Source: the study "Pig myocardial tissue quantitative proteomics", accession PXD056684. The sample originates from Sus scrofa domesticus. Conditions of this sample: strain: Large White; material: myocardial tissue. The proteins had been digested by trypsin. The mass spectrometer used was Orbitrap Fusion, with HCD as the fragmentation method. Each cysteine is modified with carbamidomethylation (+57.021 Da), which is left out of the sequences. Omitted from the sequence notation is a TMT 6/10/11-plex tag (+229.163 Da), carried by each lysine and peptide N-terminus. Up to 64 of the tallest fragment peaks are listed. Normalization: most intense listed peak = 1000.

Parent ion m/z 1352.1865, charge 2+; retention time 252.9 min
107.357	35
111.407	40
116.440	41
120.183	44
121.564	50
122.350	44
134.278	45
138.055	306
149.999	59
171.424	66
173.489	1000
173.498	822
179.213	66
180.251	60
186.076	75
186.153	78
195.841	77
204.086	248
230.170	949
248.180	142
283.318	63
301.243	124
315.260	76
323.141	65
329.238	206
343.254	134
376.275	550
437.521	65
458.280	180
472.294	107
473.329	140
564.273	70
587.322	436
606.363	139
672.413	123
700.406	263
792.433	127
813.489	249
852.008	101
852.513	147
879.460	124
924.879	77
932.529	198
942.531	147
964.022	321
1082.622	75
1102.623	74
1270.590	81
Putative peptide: VEEILEQADYLYESGETEK (confidence 99%)
Modifications: only the fixed ones | Molecular formula: C114[13C]8H189N23[15N]2O43 | Error: +0.2 ppm | Intensity explained: 42% | Bond coverage: 10 of 18 | Stretches of unproven order: Q7-E13, G15-E16, T17-E18
Assignments:
- 230.170: tag ion
- 301.243: a1
- 329.238: b1
- 376.275: y1
- 458.280: b2
- 587.322: b3
- 606.363: y3
- 672.413: a4
- 700.406: b4
- 792.433: y5
- 813.489: b5
- 879.460: y6
- 942.531: b6